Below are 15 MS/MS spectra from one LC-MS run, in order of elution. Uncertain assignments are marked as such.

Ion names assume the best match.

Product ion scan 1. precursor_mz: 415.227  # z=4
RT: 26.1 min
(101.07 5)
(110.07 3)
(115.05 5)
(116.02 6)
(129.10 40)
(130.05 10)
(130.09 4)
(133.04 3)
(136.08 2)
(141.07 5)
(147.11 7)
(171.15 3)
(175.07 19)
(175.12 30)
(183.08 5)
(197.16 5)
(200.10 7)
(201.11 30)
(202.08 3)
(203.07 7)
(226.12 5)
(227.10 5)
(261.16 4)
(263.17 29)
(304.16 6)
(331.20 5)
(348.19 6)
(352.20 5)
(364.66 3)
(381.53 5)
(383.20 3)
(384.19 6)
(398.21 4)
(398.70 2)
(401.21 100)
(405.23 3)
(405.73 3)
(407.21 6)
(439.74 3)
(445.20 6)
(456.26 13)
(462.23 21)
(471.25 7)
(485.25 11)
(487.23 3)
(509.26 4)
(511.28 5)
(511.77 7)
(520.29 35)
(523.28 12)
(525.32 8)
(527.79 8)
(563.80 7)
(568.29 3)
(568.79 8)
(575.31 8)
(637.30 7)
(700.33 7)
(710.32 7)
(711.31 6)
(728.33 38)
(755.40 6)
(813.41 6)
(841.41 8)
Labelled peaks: {"y1 +K": 147.11, "y2 +N": 261.16, "y3 +S": 348.19, "y4 +N": 462.23, "y5 +I": 575.31, "b7++": 405.23, "b8++ +C(+57.02)": 485.25, "y1-H2O": 129.10, "y1-NH3": 130.09, "y4-NH3": 445.20, "Imm-Q": 101.07, "Imm-C(cam)": 133.04, "b7++ M+1": 405.73}
Possible identities:
#1 KIPERGQC(+57.02)IINSNK as its M+1 isotope, highly likely

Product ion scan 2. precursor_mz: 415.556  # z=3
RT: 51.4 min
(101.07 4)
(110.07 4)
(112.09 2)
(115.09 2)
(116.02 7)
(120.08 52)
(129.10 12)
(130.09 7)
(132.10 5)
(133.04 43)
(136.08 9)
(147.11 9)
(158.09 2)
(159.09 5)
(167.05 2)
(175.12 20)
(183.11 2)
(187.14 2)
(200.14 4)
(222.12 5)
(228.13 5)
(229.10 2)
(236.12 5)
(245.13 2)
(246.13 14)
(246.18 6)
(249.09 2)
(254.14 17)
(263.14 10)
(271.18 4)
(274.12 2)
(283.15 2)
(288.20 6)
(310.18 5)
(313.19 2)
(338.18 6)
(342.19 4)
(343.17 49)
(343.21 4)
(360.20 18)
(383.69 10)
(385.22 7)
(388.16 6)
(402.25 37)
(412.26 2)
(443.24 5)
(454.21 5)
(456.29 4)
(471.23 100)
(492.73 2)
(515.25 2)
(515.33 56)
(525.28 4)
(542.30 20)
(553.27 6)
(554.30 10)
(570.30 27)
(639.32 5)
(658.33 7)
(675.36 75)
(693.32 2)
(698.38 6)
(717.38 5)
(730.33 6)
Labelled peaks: {"y1 +R": 175.12, "y2 +L": 288.20, "y3 +N": 402.25, "y4 +I": 515.33, "y5 +C(+57.02)": 675.36, "y5++": 338.18, "b3 +RAD": 343.17, "b4 +Q": 471.23, "b4++": 236.12, "b5 +V": 570.30, "b6 +C(+57.02)": 730.33, "y1-NH3": 158.09, "y2-NH3": 271.18, "y3-NH3": 385.22, "y5-NH3": 658.33, "y7-NH3++": 443.24, "b4-NH3": 454.21, "b5-NH3": 553.27, "a5": 542.30, "QV-CO internal": 200.14, "QV internal": 228.13, "C(+57.02)I-CO internal": 246.13, "C(+57.02)I internal": 274.12, "QVC(+57.02) internal": 388.16, "Imm-Q": 101.07, "Imm-R-NH3": 112.09, "Imm-C(cam)": 133.04}
Possible identities:
#1 RADQVC(+57.02)INLR, almost certain

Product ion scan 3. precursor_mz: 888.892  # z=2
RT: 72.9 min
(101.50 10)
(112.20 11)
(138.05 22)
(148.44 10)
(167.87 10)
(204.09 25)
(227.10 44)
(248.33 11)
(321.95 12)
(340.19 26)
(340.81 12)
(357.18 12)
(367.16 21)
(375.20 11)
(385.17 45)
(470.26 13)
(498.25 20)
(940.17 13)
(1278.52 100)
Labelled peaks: {"y12": 1278.52, "b4": 385.17, "b5 +I": 498.25, "b4-H2O": 367.16, "a4": 357.18, "a5": 470.26, "PE internal": 227.10, "PEI internal": 340.19}
Possible identities:
#1 TGPEIPDSGPSSGMC(+57.02)QR as its M+1 isotope, about even

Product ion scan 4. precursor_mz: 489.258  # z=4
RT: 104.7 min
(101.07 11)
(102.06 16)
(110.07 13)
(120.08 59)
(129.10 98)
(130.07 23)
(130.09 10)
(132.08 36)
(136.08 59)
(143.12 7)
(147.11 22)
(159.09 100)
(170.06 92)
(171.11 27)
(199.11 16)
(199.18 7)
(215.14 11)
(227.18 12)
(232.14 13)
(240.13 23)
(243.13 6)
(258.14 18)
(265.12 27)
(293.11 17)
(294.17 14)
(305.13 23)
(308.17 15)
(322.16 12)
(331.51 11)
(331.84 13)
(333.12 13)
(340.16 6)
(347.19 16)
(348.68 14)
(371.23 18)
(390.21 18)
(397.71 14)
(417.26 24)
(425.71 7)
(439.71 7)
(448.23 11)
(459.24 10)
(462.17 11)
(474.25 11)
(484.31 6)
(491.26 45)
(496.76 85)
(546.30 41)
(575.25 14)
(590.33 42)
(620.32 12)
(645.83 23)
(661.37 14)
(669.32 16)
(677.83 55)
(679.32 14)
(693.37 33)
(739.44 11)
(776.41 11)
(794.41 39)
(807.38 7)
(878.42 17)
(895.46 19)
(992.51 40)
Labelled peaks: {"y2 +GR": 232.14, "y3 +K(+57.02)": 417.26, "y4 +E": 546.30, "y5 +F": 693.37, "y5++": 347.19, "y6 +T": 794.41, "y6++": 397.71, "y7 +T": 895.46, "y7++": 448.23, "y8 +P": 992.51, "y8++": 496.76, "y8+++": 331.51, "y6-H2O": 776.41, "a2": 322.16, "IEK internal": 371.23, "IEKI internal": 484.31, "Imm-E": 102.06, "Imm-F": 120.08, "Imm-Y": 136.08, "Imm-W": 159.09, "y8+++ M+1": 331.84}
Possible identities:
#1 WYEIEKIPTTFEK(+57.02)GR, more likely than not

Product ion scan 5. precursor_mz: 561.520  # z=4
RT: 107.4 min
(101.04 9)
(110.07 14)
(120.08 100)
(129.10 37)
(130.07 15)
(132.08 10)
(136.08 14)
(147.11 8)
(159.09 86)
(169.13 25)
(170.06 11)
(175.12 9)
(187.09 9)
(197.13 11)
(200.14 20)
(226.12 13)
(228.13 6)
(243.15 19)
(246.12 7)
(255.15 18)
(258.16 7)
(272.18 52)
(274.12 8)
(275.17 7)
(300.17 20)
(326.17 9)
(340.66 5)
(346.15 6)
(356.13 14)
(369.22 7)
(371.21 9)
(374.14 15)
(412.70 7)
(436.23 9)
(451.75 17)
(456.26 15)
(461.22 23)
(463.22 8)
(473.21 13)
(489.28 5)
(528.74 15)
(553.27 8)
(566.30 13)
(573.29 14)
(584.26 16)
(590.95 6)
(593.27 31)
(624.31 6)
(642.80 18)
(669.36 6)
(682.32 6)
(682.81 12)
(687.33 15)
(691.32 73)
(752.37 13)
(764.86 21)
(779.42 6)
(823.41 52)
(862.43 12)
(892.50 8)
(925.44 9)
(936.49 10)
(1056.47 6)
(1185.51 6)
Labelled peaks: {"y1 +R": 175.12, "y3 +NF": 436.23, "y4 +H": 573.29, "y5 +N": 687.33, "y6++ +H": 412.70, "y7 +T": 925.44, "y7++": 463.22, "y8 +M": 1056.47, "y8++": 528.74, "y9 +E": 1185.51, "y9++": 593.27, "y10++ +V": 642.80, "y11++ +P": 691.32, "y11+++": 461.22, "y12++ +F": 764.86, "y14+++ +NK": 590.95, "b1 +(+43.01)-G": 101.04, "b3 +SW": 374.14, "b4 +V": 473.21, "b7 +NKF": 862.43, "y9-H2O++": 584.26, "y11-H2O++": 682.32, "y11-NH3++": 682.81, "b3-H2O": 356.13, "a3": 346.15, "PV-CO internal": 169.13, "PV internal": 197.13, "NK internal": 243.15, "SW-CO internal": 246.12, "SW internal": 274.12, "VNKF internal": 489.28, "Imm-H": 110.07, "Imm-F": 120.08, "Imm-W": 159.09}
Possible identities:
#1 (+43.01)-GSWVNKFPVEMTHNHNFR, highly likely

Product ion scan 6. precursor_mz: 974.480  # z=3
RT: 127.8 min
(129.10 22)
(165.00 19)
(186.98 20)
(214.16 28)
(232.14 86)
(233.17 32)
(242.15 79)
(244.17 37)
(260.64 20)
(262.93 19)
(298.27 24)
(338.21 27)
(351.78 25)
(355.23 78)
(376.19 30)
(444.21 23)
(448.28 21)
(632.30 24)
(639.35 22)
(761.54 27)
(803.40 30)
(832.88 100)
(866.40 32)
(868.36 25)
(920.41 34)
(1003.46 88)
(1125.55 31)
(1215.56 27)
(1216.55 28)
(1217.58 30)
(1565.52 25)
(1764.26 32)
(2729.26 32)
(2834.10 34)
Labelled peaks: {"y2 +GR": 232.14, "y4 +PD": 444.21, "y6 +TS": 632.30, "y8 +PH": 866.40, "y11 +TGT": 1125.55, "y17++": 832.88, "b2 +QL": 242.15, "b3 +L": 355.23, "b3-NH3": 338.21, "b6-NH3": 639.35, "b28-NH3": 2729.26, "a2": 214.16}
Possible identities:
#1 QLLVDSVTDSVVGPNGDVTGTPHTSPDGR as its M+1 isotope, highly likely

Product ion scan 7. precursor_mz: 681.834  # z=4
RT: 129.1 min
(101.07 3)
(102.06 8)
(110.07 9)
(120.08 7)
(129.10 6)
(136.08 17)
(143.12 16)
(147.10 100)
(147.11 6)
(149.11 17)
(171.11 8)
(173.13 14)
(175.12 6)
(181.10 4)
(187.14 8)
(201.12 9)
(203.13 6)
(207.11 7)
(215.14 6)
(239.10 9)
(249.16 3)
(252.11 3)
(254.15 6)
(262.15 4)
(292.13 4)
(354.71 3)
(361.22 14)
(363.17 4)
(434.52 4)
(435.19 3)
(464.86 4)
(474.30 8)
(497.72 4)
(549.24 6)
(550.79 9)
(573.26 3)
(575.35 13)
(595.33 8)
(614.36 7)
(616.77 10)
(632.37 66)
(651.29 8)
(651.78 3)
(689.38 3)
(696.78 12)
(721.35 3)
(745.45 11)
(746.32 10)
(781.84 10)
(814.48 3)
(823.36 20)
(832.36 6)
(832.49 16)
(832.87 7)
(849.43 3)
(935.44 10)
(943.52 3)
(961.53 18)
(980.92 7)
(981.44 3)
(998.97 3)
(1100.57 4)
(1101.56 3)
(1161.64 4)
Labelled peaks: {"y1 +R": 175.12, "y2 +S": 262.15, "y3 +V": 361.22, "y4 +I": 474.30, "y5 +T": 575.35, "y6 +G": 632.37, "y7 +L": 745.45, "y8 +S": 832.49, "y9 +E": 961.53, "y11 +TV": 1161.64, "b2 +HN": 252.11, "b10++": 616.77, "b11++ +C(+57.02)": 696.78, "b11+++": 464.86, "b12++ +V": 746.32, "b13++ +A": 781.84, "b14++ +T": 832.36, "y6-H2O": 614.36, "y8-H2O": 814.48, "y9-H2O": 943.52, "b14-H2O++": 823.36, "b17-H2O++": 980.92, "b17-NH3++": 981.44, "VA-CO internal": 143.12, "VA internal": 171.11, "TV-CO internal": 173.13, "TI-CO internal": 187.14, "TV internal": 201.12, "TI internal": 215.14, "YQ internal": 292.13, "Imm-Q": 101.07, "Imm-E": 102.06, "Imm-H": 110.07, "Imm-Y": 136.08}
Possible identities:
#1 HNKPDEGYYQC(+57.02)VATVESLGTIVSR as its M+1 isotope, almost certain

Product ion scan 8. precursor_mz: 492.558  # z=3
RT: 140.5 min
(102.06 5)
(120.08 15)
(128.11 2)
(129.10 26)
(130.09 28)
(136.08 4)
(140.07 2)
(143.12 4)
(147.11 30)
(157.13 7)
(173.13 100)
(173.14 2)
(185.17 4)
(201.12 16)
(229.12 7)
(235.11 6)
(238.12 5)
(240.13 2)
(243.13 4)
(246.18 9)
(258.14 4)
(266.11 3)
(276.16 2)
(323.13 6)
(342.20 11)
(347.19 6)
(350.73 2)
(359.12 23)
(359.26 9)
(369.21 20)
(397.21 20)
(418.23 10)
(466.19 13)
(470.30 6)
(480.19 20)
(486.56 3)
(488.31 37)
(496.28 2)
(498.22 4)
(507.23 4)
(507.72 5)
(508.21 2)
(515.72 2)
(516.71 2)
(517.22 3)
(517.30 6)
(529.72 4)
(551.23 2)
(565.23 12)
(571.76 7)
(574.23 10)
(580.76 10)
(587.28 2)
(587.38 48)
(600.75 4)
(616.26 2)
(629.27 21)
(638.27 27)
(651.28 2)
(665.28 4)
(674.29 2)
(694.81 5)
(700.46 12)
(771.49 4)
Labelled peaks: {"y1 +K": 147.11, "y2 +E": 276.16, "y3 +A": 347.19, "y4 +A": 418.23, "y5 +V": 517.30, "y9++": 507.23, "y10++ +F": 580.76, "y11++ +D": 638.27, "y12++ +L": 694.81, "b2 +SL": 201.12, "y1-H2O": 129.10, "y1-NH3": 130.09, "y2-H2O": 258.14, "y9-H2O++": 498.22, "y10-H2O++": 571.76, "y11-H2O++": 629.27, "a2": 173.13, "precursor-H2O+++": 486.56, "LD internal": 229.12, "LE internal": 243.13, "LEV internal": 342.20, "Imm-E": 102.06, "Imm-F": 120.08}
Possible identities:
#1 SLDFTDLEVAAEK with a calcium ion in place of two protons (+37.947 Da) (unlocalised), highly likely

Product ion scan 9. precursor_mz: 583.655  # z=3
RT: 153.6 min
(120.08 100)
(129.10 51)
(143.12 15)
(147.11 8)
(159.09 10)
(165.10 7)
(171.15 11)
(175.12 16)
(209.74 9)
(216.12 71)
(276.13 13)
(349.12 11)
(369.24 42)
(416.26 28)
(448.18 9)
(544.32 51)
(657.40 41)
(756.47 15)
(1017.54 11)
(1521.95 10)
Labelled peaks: {"y1 +R": 175.12, "y3 +LQ": 416.26, "y4 +Q": 544.32, "y5 +L": 657.40, "y6 +V": 756.47, "y9 +GGM(+15.99)": 1017.54, "a2": 143.12, "FQ internal": 276.13, "SGGM(+15.99) internal": 349.12, "Imm-F": 120.08}
Possible identities:
#1 GLFQVVSGGM(+15.99)VLQLQR as its M+1 isotope, highly likely

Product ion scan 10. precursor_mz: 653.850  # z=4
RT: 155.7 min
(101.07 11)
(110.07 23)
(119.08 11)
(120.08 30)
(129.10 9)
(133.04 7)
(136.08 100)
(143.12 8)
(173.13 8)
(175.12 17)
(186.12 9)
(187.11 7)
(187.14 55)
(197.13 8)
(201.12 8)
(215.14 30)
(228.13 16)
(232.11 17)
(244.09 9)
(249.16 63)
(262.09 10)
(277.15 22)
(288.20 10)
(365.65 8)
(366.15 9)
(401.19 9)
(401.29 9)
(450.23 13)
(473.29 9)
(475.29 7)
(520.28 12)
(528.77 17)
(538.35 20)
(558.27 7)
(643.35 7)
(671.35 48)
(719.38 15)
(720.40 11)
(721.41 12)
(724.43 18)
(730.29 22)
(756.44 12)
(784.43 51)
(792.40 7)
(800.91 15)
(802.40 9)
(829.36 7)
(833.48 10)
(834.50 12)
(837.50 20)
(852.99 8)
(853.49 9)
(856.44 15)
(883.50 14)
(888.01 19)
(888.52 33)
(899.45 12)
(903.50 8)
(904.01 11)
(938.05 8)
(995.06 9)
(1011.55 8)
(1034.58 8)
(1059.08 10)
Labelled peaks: {"y1 +R": 175.12, "y2 +L": 288.20, "y3 +L": 401.29, "y4 +H": 538.35, "y5 +W": 724.43, "y6 +L": 837.50, "y12++": 719.38, "y13++ +Y": 800.91, "b5": 558.27, "b6 +L": 671.35, "b7 +I": 784.43, "b8 +V": 883.50, "b9 +Q": 1011.55, "y13-NH3++": 792.40, "y14-NH3++": 856.44, "a6": 643.35, "a7": 756.44, "Imm-Q": 101.07, "Imm-H": 110.07, "Imm-Y": 136.08}
Possible identities:
#1 TRNEGLIVQYSNDNGILWHLLR as its M+1 isotope, almost certain

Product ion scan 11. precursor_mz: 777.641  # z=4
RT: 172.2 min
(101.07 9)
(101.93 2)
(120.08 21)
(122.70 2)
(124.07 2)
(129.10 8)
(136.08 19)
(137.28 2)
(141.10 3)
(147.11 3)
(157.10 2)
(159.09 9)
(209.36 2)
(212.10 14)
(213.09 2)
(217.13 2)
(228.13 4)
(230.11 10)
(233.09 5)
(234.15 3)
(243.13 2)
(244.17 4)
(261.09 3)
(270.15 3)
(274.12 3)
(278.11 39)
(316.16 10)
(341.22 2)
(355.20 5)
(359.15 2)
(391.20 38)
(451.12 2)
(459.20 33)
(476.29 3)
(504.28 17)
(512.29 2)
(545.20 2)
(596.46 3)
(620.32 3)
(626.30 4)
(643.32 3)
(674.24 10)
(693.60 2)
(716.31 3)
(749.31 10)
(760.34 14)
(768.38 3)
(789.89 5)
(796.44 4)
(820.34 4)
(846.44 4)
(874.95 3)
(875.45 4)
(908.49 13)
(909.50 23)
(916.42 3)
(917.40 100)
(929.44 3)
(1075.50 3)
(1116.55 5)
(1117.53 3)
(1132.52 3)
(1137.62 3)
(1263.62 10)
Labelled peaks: {"y1 +K": 147.11, "y2 +P": 244.17, "y6": 749.31, "y7 +A": 820.34, "y8 +P": 917.40, "y8++": 459.20, "b2 +YN": 278.11, "b3 +I": 391.20, "b4 +L": 504.28, "b9": 1116.55, "b10 +F": 1263.62, "b13++ +PFA": 789.89, "b14++ +L": 846.44, "b15++ +G": 874.95, "y1-H2O": 129.10, "y3-H2O": 355.20, "b2-NH3": 261.09, "a4": 476.29, "GV internal": 157.10, "QT-H2O internal": 212.10, "NI internal": 228.13, "QT internal": 230.11, "PAT internal": 270.15, "PFA internal": 316.16, "PATC(+57.02)D internal": 545.20, "PATC(+57.02)DE internal": 674.24, "Imm-Q": 101.07, "Imm-F": 120.08, "Imm-Y": 136.08, "b15++ M+1": 875.45}
Possible identities:
#1 YNILPEKEEFPFALGVQTLPATC(+57.02)DEPK as its M+1 isotope, almost certain

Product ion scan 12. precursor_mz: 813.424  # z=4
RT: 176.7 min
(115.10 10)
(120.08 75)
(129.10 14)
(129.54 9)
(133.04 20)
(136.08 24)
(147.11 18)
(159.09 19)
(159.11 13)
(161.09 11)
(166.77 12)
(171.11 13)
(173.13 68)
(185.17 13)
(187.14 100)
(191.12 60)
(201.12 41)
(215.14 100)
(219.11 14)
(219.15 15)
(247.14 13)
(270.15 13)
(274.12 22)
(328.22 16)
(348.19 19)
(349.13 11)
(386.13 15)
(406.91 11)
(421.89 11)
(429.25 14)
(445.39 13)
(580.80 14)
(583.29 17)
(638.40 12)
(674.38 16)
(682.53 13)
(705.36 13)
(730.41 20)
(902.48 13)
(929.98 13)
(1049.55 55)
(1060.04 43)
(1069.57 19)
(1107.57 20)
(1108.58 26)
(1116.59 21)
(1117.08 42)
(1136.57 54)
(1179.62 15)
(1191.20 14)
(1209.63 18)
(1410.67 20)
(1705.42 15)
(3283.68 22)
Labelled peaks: {"y1 +K": 147.11, "y5": 638.40, "y9": 1069.57, "y19++": 1060.04, "y20++ +L": 1116.59, "y21++ +W": 1209.63, "b2 +LS": 201.12, "y1-H2O": 129.10, "y20-H2O++": 1107.57, "b3-H2O": 270.15, "a2": 173.13, "Imm-C(cam)": 133.04, "Imm-W": 159.09, "y20++ M+1": 1117.08}
Possible identities:
#1 LSSTGSGLQWLTGALHLC(+57.02)SPLTSQDIQHLK as its M+2 isotope, about even

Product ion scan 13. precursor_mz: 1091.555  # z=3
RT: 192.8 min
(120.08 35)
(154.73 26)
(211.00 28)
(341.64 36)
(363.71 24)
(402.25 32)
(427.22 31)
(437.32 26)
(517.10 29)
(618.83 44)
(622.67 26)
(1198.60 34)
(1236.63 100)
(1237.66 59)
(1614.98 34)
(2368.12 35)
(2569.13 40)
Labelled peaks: {"y3 +NLR": 402.25, "y10": 1236.63, "y10++": 618.83, "PTLD internal": 427.22, "Imm-F": 120.08}
Possible identities:
#1 FSSPTLDLQGEFSPLQSSLPC(+57.02)DIHLVNLR as its M+2 isotope, about even

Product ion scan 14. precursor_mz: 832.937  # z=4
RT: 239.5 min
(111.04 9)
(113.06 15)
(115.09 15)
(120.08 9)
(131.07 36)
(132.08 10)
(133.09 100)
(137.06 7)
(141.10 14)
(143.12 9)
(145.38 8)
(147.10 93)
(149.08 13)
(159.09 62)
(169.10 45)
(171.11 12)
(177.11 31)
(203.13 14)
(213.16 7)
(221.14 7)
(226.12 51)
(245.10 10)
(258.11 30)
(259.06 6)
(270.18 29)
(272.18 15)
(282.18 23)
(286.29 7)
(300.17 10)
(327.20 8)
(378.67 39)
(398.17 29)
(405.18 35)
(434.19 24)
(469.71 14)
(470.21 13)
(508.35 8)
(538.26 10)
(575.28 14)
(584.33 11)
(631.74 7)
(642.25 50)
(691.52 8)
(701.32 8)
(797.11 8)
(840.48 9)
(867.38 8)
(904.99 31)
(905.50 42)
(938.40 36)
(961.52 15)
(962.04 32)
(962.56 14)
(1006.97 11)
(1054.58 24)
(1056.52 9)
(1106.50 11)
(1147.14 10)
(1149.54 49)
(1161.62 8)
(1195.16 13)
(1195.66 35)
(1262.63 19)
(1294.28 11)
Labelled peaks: {"y15++": 840.48, "y16++ +E": 904.99, "y18++ +WI": 1054.58, "y21++ +PAL": 1195.16, "y21+++": 797.11, "b4": 398.17, "b6 +PM(+15.99)": 642.25, "b9 +PQA": 938.40, "b11 +PA": 1106.50, "PAL internal": 282.18, "Imm-W": 159.09, "y16++ M+1": 905.50, "y21++ M+1": 1195.66}
Possible identities:
#1 NPADPM(+15.99)PQAPALWIETTAYALLHLLLHEGK as its M+2 isotope, more likely than not
#2 NPADP(+15.99)MPQAPALWIETTAYALLHLLLHEGK as its M+2 isotope, less likely
These differ only in where the modification sits.

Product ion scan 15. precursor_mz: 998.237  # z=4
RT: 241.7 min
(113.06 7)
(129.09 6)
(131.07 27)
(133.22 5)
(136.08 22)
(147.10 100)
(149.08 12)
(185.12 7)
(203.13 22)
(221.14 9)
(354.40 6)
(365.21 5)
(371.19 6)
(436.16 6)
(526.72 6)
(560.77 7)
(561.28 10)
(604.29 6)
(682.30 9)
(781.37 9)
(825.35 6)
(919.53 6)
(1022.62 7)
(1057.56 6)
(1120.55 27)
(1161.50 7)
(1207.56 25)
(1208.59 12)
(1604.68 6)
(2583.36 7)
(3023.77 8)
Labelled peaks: {"y5": 682.30, "y6 +V": 781.37, "y9 +PEL": 1120.55, "y9++": 560.77, "y10 +S": 1207.56, "y10++": 604.29, "b10": 1161.50, "LQE internal": 371.19, "Imm-Y": 136.08, "y9++ M+1": 561.28}
Possible identities:
#1 SLSEEC(+57.02)QEVVDTYGSSILSILLQEVSPELVC(+57.02)SM(+15.99)LR as its M+3 isotope, about even
#2 SLSEEC(+57.02)QEVVDTYGSSILSILLQ(+0.98)EVSPELVC(+57.02)SM(+15.99)LR as its M+2 isotope, less likely
The extra dalton could be deamidation or an isotope peak.

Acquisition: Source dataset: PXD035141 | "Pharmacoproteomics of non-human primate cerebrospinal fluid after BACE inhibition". The analysed material came from Macaca mulatta. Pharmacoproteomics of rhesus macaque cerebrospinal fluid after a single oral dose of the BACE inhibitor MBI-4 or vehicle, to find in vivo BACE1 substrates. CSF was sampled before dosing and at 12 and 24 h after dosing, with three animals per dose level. The sample: material: cerebrospinal fluid. Digest: trypsin. Data were collected with HCD fragmentation on Q Exactive.